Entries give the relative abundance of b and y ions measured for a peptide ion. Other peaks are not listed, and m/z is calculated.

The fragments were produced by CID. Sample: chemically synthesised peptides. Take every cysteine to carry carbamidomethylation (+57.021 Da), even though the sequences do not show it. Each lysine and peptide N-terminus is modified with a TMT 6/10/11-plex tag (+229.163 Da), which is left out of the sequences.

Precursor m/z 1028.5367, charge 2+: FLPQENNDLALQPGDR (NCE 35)
[377.239:40] = b1
[444.220:32] = y4
[490.323:60] = b2
[572.279:7] = y5
[587.375:2] = b3
[685.363:12] = y6
[715.434:6] = b4
[756.400:14] = y7
[783.879:5] = y14++
[840.421:2] = y15++
[844.477:17] = b5
[869.484:88] = y8
[958.520:6] = b6
[984.511:8] = y9
[1072.562:4] = b7
[1098.554:7] = y10
[1187.589:61] = b8
[1212.597:21] = y11
[1300.673:12] = b9
[1341.639:9] = y12
[1371.711:16] = b10
[1469.698:3] = y13
[1484.795:19] = b11
[1566.751:100] = y14
[1612.853:35] = b12
[1679.835:16] = y15
[1881.954:13] = b15

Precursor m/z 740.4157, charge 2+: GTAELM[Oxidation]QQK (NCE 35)
[287.192:14] = b1
[376.276:55] = y1
[388.239:38] = b2
[390.218:2] = y4++
[446.760:5] = y5++
[459.276:28] = b3
[504.334:46] = y2
[511.281:1] = y6++
[546.800:4] = y7++
[588.319:100] = b4
[632.393:54] = y3
[701.403:34] = b5
[779.428:23] = y4
[848.439:16] = b6
[892.512:27] = y5
[976.497:7] = b7
[1021.555:6] = y6
[1092.592:7] = y7
[1104.556:16] = b8

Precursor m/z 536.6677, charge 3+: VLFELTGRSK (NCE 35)
[188.642:2] = y1++
[310.208:1] = y3++
[329.239:16] = b1
[338.719:3] = y4++
[376.276:13] = y1
[389.243:3] = y5++
[442.323:14] = b2
[445.785:100] = y6++
[463.308:39] = y2
[510.306:6] = y7++
[573.348:13] = b8++
[583.840:10] = y8++
[589.391:18] = b3
[616.864:4] = b9++
[640.382:57] = y9++
[676.430:2] = y4
[718.434:90] = b4
[777.478:2] = y5
[831.518:16] = b5
[890.562:1] = y6
[932.565:4] = b6
[989.587:2] = b7
[1019.605:1] = y7

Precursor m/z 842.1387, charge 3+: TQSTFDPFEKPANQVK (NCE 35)
[376.276:7] = y1
[459.276:2] = b2
[475.344:2] = y2
[647.356:2] = b4
[717.446:2] = y4
[794.425:2] = b5
[820.440:16] = b10++
[865.996:2] = y11++
[885.536:26] = y6
[909.452:100] = b6
[939.530:2] = y12++
[990.054:2] = y13++
[1025.536:5] = b14++
[1075.070:7] = b15++
[1282.615:5] = b9

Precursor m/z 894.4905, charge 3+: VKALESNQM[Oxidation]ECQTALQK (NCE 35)
[376.276:61] = y1
[435.812:11] = b4++
[500.334:28] = b5++
[504.334:83] = y2
[543.850:6] = b6++
[600.871:28] = b7++
[603.821:6] = y8++
[617.418:100] = y3
[664.901:78] = b8++
[686.497:11] = b2
[688.456:94] = y4
[738.418:33] = b9++
[757.534:11] = b3
[789.503:89] = y5
[802.940:78] = b10++
[841.906:11] = y12++
[870.618:17] = b4
[882.955:33] = b11++
[906.427:6] = y13++
[917.562:28] = y6
[946.984:56] = b12++
[997.508:83] = b13++
[998.487:11] = y15++
[999.660:33] = b5
[1033.027:50] = b14++
[1077.592:39] = y7
[1086.692:11] = b6
[1089.569:50] = b15++
[1153.598:83] = b16++
[1177.116:6] = y16++
[1200.735:22] = b7
[1206.635:33] = y8
[1328.794:22] = b8
[1353.670:11] = y9
[1475.829:6] = b9
[1604.872:6] = b10
[1682.804:6] = y12

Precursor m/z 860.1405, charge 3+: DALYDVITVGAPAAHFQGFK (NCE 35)
[345.197:13] = b1
[354.716:2] = y4++
[376.276:83] = y1
[416.234:10] = b2
[428.250:3] = y5++
[496.779:15] = y6++
[523.344:20] = y2
[529.318:34] = b3
[532.298:17] = y7++
[567.817:2] = y8++
[580.366:57] = y3
[616.343:98] = y9++
[651.861:24] = y10++
[692.382:29] = b4
[708.424:52] = y4
[729.906:100] = y12++
[780.430:23] = y13++
[807.409:84] = b5
[836.972:19] = y14++
[855.493:9] = y5
[862.464:3] = b15++
[886.506:23] = y15++
[906.477:75] = b6
[935.999:22] = b16++
[944.020:7] = y16++
[992.552:44] = y6
[1000.028:12] = b17++
[1019.561:44] = b7
[1025.552:11] = y17++
[1028.539:12] = b18++
[1063.589:21] = y7
[1082.094:5] = y18++
[1102.073:17] = b19++
[1117.612:13] = y19++
[1120.609:19] = b8
[1134.626:11] = y8
[1219.677:14] = b9
[1231.678:86] = y9
[1276.699:25] = b10
[1302.716:7] = y10
[1347.736:38] = b11
[1359.737:24] = y11
[1458.806:5] = y12
[1515.826:2] = b13
[1559.853:5] = y13
[1586.863:6] = b14

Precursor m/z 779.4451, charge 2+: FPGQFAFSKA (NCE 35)
[376.729:2] = y5++
[377.239:57] = b1
[447.313:5] = y2
[474.291:3] = b2
[531.313:2] = b3
[534.345:14] = y3
[591.329:100] = y9++
[659.371:7] = b4
[681.413:15] = y4
[734.921:28] = b9++
[752.450:21] = y5
[806.440:5] = b5
[877.477:6] = b6
[899.519:13] = y6
[1024.545:6] = b7
[1027.577:3] = y7
[1084.599:5] = y8
[1111.577:3] = b8
[1181.652:87] = y9

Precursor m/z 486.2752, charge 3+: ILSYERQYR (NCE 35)
[175.119:22] = y1
[233.624:1] = y3++
[311.675:78] = y4++
[338.182:21] = y2
[343.254:29] = b1
[376.196:5] = y5++
[456.338:43] = b2
[457.728:14] = y6++
[466.241:60] = y3
[496.292:40] = b6++
[501.244:9] = y7++
[543.370:89] = b3
[557.786:24] = y8++
[560.322:51] = b7++
[622.342:5] = y4
[641.853:100] = b8++
[706.434:26] = b4
[835.476:34] = b5

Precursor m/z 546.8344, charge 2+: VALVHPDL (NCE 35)
[247.129:3] = y2
[329.239:1] = b1
[344.182:65] = y3
[375.247:21] = b5++
[400.276:2] = b2
[423.774:3] = b6++
[481.241:53] = y4
[513.360:7] = b3
[612.428:40] = b4
[749.487:100] = b5
[764.430:1] = y7

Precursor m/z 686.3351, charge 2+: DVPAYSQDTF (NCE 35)
[267.134:10] = y2
[345.197:10] = b1
[382.161:10] = y3
[444.266:60] = b2
[510.219:15] = y4
[597.251:60] = y5
[612.355:70] = b4
[760.315:30] = y6
[775.419:100] = b5
[862.451:30] = b6
[928.405:50] = y8
[990.509:30] = b7
[1105.536:20] = b8

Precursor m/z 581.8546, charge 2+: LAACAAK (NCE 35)
[343.254:59] = b1
[375.212:7] = y5++
[376.276:61] = y1
[410.731:2] = y6++
[414.291:60] = b2
[447.313:40] = y2
[485.328:53] = b3
[518.350:42] = y3
[645.359:33] = b4
[678.381:49] = y4
[716.396:26] = b5
[749.418:79] = y5
[787.433:33] = b6
[820.455:100] = y6

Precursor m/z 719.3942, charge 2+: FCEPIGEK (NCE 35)
[376.276:29] = y1
[377.239:20] = b1
[505.318:6] = y2
[531.279:1] = y7++
[537.269:14] = b2
[562.340:23] = y3
[666.312:100] = b3
[675.424:6] = y4
[763.365:7] = b4
[772.477:76] = y5
[876.449:12] = b5
[901.519:9] = y6
[933.470:4] = b6
[1061.550:20] = y7
[1062.513:32] = b7

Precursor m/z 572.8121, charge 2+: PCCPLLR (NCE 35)
[175.119:26] = y1
[288.203:8] = y2
[327.223:14] = b1
[401.287:2] = y3
[487.254:20] = b2
[498.340:21] = y4
[647.284:72] = b3
[658.370:13] = y5
[744.337:5] = b4
[818.401:14] = y6
[857.421:100] = b5
[970.505:91] = b6

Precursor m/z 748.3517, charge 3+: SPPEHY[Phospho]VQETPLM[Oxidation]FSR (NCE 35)
[262.151:2] = y2
[317.202:17] = b1
[383.699:6] = y6++
[389.208:50] = b5++
[409.219:9] = y3
[414.255:2] = b2
[434.223:6] = y7++
[510.723:100] = b6++
[511.308:50] = b3
[556.255:8] = y4
[560.257:89] = b7++
[562.774:4] = y9++
[612.308:6] = y10++
[624.287:94] = b8++
[640.350:34] = b4
[669.339:13] = y5
[688.808:86] = b9++
[733.823:23] = y11++
[739.332:50] = b10++
[766.392:69] = y6
[777.409:15] = b5
[787.858:5] = b11++
[802.352:10] = y12++
[844.400:5] = b12++
[866.874:7] = y13++
[867.439:44] = y7
[915.400:6] = y14++
[917.918:3] = b13++
[963.926:20] = y15++
[991.452:33] = b14++
[996.482:34] = y8
[1020.439:13] = b6
[1034.968:6] = b15++
[1119.507:31] = b7
[1124.541:34] = y9
[1223.609:18] = y10
[1247.566:3] = b8
[1466.639:4] = y11
[1477.656:1] = b10